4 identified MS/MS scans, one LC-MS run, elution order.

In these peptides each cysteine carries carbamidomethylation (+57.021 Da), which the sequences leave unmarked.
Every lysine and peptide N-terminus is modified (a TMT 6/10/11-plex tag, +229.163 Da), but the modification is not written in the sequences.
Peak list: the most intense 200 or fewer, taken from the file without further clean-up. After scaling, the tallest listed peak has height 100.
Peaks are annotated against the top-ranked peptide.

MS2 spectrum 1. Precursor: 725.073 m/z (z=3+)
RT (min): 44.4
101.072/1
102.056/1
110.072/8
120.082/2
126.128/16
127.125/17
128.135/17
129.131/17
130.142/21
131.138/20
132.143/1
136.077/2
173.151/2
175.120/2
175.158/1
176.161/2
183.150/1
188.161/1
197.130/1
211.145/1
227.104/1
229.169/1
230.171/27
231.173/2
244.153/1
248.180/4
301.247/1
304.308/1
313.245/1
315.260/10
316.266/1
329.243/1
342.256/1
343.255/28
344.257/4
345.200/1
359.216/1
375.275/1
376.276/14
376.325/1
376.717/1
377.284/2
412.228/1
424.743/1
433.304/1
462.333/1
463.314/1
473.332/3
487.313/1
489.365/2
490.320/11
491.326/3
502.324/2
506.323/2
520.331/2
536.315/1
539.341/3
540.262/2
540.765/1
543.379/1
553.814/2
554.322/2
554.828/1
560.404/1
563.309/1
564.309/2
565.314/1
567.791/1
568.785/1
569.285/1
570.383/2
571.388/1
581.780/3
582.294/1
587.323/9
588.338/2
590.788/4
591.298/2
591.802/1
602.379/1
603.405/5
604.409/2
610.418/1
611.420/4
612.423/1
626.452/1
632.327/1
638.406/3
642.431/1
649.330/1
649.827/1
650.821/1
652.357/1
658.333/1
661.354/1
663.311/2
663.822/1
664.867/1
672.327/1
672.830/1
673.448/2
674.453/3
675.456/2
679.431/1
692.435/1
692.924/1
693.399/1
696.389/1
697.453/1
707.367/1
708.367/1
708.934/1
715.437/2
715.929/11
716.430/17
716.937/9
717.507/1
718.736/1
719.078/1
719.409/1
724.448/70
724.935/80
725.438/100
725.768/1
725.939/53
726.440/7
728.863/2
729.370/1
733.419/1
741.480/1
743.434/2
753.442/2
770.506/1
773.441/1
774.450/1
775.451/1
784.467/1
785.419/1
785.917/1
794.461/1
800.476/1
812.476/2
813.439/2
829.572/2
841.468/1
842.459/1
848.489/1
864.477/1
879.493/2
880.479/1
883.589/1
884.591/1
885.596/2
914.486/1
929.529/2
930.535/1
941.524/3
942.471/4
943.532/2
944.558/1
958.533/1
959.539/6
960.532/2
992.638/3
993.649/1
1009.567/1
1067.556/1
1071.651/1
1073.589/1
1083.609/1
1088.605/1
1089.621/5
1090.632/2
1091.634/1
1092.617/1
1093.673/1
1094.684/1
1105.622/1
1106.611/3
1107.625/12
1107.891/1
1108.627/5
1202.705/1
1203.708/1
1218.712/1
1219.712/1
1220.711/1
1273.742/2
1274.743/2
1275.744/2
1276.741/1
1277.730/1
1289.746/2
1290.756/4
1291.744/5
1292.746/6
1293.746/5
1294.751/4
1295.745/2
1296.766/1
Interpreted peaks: y1 +K (376.276), y2 +N (490.320), y3 +L (603.405), y5 +IL (829.572), y6 +Y (992.638), y7 +T (1093.673), b1 +E (359.216), b3 +LD (587.323), b6 +PEE (942.471), b7²⁺ +H (540.262), b8²⁺ +T (590.788), b9²⁺ +Y (672.327), b10²⁺ +I (728.863), b8-H2O²⁺ (581.780), b9-H2O²⁺ (663.311), precursor-H2O³⁺ (718.736), immonium E (102.056), immonium H (110.072), immonium Y (136.077), cleaved tag (230.171), reporter ion (126.128), reporter ion (127.125), reporter ion (128.135), reporter ion (129.131), reporter ion (130.142), reporter ion (131.138), reporter ion isotope (132.143), cleaved tag isotope (231.173), y2 isotope (491.326), b7²⁺ isotope (540.765), y3 isotope (604.409), b9²⁺ isotope (672.830), b10²⁺ isotope (729.370), y6 isotope (993.649), y7 isotope (1094.684)
Potential peptides:
1. ELDPEEHTYILLNK with an M+1 precursor, probability 95%
Elemental formula: C93[13C]8H160N20[15N]2O30; From protein: Melanoma-associated antigen E1 (Magee1, A1A5P9); Measured neutral mass: 2172.197 Da (M+1 peak); Stretches of unproven order: L2-D3, P4-E6

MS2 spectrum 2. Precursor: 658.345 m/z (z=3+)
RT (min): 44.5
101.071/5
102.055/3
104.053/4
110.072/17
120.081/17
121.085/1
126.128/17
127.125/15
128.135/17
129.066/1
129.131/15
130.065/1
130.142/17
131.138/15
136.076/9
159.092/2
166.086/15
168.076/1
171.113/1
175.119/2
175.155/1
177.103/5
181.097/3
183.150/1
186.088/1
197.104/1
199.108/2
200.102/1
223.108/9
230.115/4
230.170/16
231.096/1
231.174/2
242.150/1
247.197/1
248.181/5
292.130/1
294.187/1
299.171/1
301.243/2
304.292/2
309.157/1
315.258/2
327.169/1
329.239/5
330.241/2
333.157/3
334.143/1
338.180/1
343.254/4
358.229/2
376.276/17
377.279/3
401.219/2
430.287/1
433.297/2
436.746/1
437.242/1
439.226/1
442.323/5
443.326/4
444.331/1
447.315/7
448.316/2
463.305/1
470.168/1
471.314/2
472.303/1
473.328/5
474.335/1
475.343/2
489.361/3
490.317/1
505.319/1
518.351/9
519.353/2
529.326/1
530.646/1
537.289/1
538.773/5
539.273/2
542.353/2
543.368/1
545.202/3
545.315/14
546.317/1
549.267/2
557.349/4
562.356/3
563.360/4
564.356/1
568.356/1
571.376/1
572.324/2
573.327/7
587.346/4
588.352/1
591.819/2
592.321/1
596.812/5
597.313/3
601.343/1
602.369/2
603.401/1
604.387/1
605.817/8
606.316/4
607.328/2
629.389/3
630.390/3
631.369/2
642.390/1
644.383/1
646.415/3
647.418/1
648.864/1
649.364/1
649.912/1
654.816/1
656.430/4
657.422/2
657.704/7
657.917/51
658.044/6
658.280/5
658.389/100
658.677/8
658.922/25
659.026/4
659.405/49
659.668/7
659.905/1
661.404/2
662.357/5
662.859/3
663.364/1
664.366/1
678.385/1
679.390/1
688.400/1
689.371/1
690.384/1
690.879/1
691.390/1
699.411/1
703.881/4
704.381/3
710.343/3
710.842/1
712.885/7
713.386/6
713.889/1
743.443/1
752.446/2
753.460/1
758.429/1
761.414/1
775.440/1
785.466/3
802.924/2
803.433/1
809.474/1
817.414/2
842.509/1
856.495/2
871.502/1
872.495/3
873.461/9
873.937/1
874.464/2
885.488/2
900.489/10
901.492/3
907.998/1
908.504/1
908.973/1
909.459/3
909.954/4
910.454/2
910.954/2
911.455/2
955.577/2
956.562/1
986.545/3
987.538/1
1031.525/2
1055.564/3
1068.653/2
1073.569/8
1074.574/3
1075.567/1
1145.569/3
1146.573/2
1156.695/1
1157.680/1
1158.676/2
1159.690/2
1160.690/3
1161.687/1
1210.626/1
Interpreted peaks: y1 +F (166.086), y2 +G (223.108), y5 +PTQ (549.267), y15³⁺ (539.273), b1 +Q (358.229), b2 +L (471.314), b3 +A (542.353), b4 +S (629.389), b5 +E (758.429), b6 +D (873.461), b7 +I (986.545), b8 +S (1073.569), b9 +H (1210.626), b9²⁺ (605.817), b10²⁺ +I (662.357), b11²⁺ +T (712.885), b12²⁺ +P (761.414), y3-H2O (333.157), y3-NH3 (334.143), b8-H2O (1055.564), b9-H2O²⁺ (596.812), b11-H2O²⁺ (703.881), b13-H2O²⁺ (802.924), internal PTQ-H2O (309.157), internal PTQ (327.169), internal ISH (338.180), immonium Q (101.071), immonium E (102.055), immonium H (110.072), immonium F (120.081), cleaved tag (230.170), reporter ion (126.128), reporter ion (127.125), reporter ion (128.135), reporter ion (129.131), reporter ion (130.142), reporter ion (131.138), immonium F isotope (121.085), cleaved tag isotope (231.174), b9-H2O²⁺ isotope (597.313), b9²⁺ isotope (606.316), b10²⁺ isotope (662.859), b10²⁺ 2nd isotope (663.364), b11-H2O²⁺ isotope (704.381), b11²⁺ isotope (713.386), b11²⁺ 2nd isotope (713.889), b6 isotope (874.464), b8 isotope (1074.574)
Potential peptides:
1. QLASEDISHITPTQGF, probability 99%
Elemental formula: C84[13C]4H138N21[15N]O29; From protein: ADP-ribosylation factor-like protein 3 (Arl3, P37996); Measured neutral mass: 1972.013 Da; Stretches of unproven order: T13-Q14

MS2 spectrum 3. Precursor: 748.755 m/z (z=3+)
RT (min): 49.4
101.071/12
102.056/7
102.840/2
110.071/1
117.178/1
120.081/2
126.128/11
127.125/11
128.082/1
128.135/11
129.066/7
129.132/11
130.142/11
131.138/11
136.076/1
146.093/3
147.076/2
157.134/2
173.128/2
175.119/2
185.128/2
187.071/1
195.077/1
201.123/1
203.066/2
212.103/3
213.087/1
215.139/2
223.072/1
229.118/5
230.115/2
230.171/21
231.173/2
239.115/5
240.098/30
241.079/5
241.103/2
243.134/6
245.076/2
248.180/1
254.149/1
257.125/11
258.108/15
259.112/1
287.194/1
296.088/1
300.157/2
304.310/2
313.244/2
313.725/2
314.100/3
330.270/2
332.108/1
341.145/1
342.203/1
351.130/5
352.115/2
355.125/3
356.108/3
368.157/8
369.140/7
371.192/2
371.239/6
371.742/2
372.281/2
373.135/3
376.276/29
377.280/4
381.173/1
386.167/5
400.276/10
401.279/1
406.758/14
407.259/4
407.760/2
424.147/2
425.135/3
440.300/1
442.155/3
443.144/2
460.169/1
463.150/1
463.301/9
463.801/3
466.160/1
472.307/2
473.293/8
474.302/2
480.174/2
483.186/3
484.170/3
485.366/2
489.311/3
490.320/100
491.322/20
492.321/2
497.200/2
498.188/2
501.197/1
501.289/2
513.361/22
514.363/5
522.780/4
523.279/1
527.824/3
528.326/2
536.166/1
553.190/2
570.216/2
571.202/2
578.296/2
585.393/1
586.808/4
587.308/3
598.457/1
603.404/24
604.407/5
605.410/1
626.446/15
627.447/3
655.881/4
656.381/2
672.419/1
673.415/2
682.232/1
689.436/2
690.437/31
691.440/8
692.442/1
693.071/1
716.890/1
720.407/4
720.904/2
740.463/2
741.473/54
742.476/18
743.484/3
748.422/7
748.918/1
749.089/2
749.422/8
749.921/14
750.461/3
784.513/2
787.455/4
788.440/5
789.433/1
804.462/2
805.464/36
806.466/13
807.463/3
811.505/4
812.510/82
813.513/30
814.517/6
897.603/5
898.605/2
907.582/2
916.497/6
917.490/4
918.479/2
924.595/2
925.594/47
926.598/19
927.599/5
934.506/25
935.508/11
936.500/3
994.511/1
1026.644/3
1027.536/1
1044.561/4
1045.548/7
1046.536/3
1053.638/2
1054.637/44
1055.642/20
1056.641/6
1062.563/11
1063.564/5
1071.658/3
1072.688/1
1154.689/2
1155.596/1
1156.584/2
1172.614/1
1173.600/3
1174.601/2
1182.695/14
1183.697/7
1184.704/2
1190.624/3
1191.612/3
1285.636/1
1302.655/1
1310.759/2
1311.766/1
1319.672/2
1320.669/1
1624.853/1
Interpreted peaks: y1 +K (376.276), y2 +N (490.320), y3 +I (603.404), y4 +S (690.437), y5 +D (805.464), y6 +E (934.506), y7 +Q (1062.563), y8 +Q (1190.624), y9 +E (1319.672), b1 +G (287.194), b2 +I (400.276), b3 +I (513.361), b4 +L (626.446), b5 +D (741.473), b6 +A (812.510), b7 +L (925.594), b8 +E (1054.637), b9 +Q (1182.695), b10 +Q (1310.759), y2-H2O (472.307), y2-NH3 (473.293), y3-H2O (585.393), y4-H2O (672.419), y4-NH3 (673.415), y5-H2O (787.455), y5-NH3 (788.440), y6-H2O (916.497), y7-H2O (1044.561), y7-NH3 (1045.548), y7-H2O²⁺ (522.780), y8-H2O (1172.614), y8-NH3 (1173.600), y8-H2O²⁺ (586.808), b7-H2O (907.582), a2 (372.281), a3 (485.366), a6 (784.513), a7 (897.603), a8 (1026.644), internal AL-CO (157.134), internal SI-CO (173.128), internal AL (185.128), internal DA (187.071), internal SI (201.123), internal DS (203.066), internal LE-CO (215.139), internal LD (229.118), internal EQ-CO (230.115), internal EQ-H2O (240.098), internal LE (243.134), internal ED (245.076), internal QQ (257.125), internal EQ (258.108), internal LDA (300.157), internal EDS-H2O (314.100), internal EDS (332.108), internal ILD (342.203), internal QED-H2O (355.125), internal EQQ-H2O (368.157), internal LEQ (371.192), internal QED (373.135), internal EQQ (386.167), internal QEDS (460.169), internal QQED (501.197), immonium Q (101.071), immonium E (102.056), cleaved tag (230.171), reporter ion (126.128), reporter ion (127.125), reporter ion (128.135), reporter ion (129.132), reporter ion (130.142), reporter ion (131.138), cleaved tag isotope (231.173), internal EQ-H2O isotope (241.103), internal EQ isotope (259.112), y1 isotope (377.280), b2 isotope (401.279), y2 isotope (491.322), y2 2nd isotope (492.321), b3 isotope (514.363), y7-H2O²⁺ isotope (523.279), y8-H2O²⁺ isotope (587.308), y3 isotope (604.407), y3 2nd isotope (605.410), b4 isotope (627.447), y4 isotope (691.440), y4 2nd isotope (692.442), b5 isotope (742.476), b5 2nd isotope (743.484), y5 isotope (806.466), y5 2nd isotope (807.463), b6 isotope (813.513), b6 2nd isotope (814.517), a7 isotope (898.605), b7 isotope (926.598), b7 2nd isotope (927.599), y6 isotope (935.508), b8 isotope (1055.642), b8 2nd isotope (1056.641), y7 isotope (1063.564), y8-NH3 isotope (1174.601), b9 isotope (1183.697), b9 2nd isotope (1184.704), b10 isotope (1311.766), y9 isotope (1320.669)
Potential peptides:
1. GIILDALEQQEDSINK, probability 99%
Elemental formula: C92[13C]8H168N22[15N]2O33; From protein: PRA1 family protein 3 (Arl6ip5, Q9ES40); Measured neutral mass: 2243.243 Da; Stretches of unproven order: none

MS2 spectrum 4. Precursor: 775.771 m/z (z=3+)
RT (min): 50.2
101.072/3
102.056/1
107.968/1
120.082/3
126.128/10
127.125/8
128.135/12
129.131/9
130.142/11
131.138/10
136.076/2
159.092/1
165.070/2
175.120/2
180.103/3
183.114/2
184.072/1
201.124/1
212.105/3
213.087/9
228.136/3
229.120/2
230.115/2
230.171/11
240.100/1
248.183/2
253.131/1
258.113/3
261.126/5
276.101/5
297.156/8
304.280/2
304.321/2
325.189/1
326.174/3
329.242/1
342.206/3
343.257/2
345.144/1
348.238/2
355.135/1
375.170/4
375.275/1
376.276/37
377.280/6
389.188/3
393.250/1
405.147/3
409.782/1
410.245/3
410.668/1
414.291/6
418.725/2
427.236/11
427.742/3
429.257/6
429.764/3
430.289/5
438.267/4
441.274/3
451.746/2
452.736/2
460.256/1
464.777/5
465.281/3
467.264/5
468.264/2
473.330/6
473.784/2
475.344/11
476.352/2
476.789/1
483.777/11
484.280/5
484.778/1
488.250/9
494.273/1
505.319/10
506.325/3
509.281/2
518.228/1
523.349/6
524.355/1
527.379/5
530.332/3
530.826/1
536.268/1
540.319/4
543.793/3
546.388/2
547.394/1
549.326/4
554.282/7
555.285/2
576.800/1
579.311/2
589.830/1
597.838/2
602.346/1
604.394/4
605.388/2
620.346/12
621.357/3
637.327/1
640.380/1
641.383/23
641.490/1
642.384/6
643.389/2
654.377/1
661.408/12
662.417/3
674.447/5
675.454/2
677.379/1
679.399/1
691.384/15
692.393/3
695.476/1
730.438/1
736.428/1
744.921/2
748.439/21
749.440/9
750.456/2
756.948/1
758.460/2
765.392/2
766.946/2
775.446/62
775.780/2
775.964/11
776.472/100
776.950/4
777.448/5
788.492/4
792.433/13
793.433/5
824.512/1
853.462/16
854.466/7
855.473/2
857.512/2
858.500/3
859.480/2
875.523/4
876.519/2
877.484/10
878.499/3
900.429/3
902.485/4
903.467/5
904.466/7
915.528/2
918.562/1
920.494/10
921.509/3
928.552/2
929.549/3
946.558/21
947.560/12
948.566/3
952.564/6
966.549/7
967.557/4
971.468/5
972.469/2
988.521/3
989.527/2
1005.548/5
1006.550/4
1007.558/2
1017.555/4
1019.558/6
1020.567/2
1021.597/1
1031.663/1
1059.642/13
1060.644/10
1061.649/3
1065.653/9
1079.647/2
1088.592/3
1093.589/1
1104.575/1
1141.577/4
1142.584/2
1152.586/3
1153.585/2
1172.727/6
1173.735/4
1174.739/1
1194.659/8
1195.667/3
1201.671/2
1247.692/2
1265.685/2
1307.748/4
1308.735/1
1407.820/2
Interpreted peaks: y1 +K (376.276), y2 +V (475.344), y3 +E (604.394), y4 +G (661.408), y5 +S (748.439), y6 +E (877.484), y7 +Q (1005.548), y8 +M(ox) (1152.586), y8²⁺ (576.800), y9 +L (1265.685), b1 +L (343.257), b2 +A (414.291), b3 +L (527.379), b4 +F (674.447), b5 +N (788.492), b6 +S (875.523), b7 +A (946.558), b8 +I (1059.642), b9 +L (1172.727), y5-H2O (730.438), y6-H2O (859.480), y7-NH3 (988.521), y7-H2O²⁺ (494.273), y9-CH4SO (1201.671), b6-H2O (857.512), b6-NH3 (858.500), b7-H2O (928.552), b7-NH3 (929.549), a7 (918.562), internal QES (345.144), internal LM(ox)Q (389.188), internal M(ox)QE (405.147), internal LM(ox)QE (518.228), immonium Q (101.072), immonium E (102.056), immonium F (120.082), cleaved tag (230.171), reporter ion (126.128), reporter ion (127.125), reporter ion (128.135), reporter ion (129.131), reporter ion (130.142), reporter ion (131.138), y1 isotope (377.280), y2 isotope (476.352), y4 isotope (662.417), b4 isotope (675.454), y5 isotope (749.440), b7 isotope (947.560), b7 2nd isotope (948.566), y7-NH3 isotope (989.527), y7 isotope (1006.550), y7 2nd isotope (1007.558), b8 isotope (1060.644), b8 2nd isotope (1061.649), y8 isotope (1153.585), b9 isotope (1173.735), b9 2nd isotope (1174.739)
Potential peptides:
1. LALFNSAILM(ox)QESGEVK with an M+1 precursor, probability 99%
Elemental formula: C98[13C]8H176N22[15N]2O31S; From protein: Protein O-mannosyl-transferase TMTC3 (Tmtc3, A6IG92); Measured neutral mass: 2324.291 Da (M+1 peak); Stretches of unproven order: none

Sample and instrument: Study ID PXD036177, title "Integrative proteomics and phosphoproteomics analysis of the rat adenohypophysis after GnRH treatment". The sample analysed here came from Rattus norvegicus. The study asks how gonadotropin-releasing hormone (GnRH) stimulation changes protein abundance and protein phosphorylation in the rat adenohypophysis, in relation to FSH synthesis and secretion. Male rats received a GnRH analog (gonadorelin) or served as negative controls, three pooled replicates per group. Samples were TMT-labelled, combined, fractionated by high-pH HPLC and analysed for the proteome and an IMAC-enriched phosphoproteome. Experimental condition: material: adenohypophysis; multiplexed conditions: negative control and GnRH (gonadorelin) treated. Digestion enzyme: trypsin. Fragmentation was carried out by HCD, with Q Exactive HF as the instrument.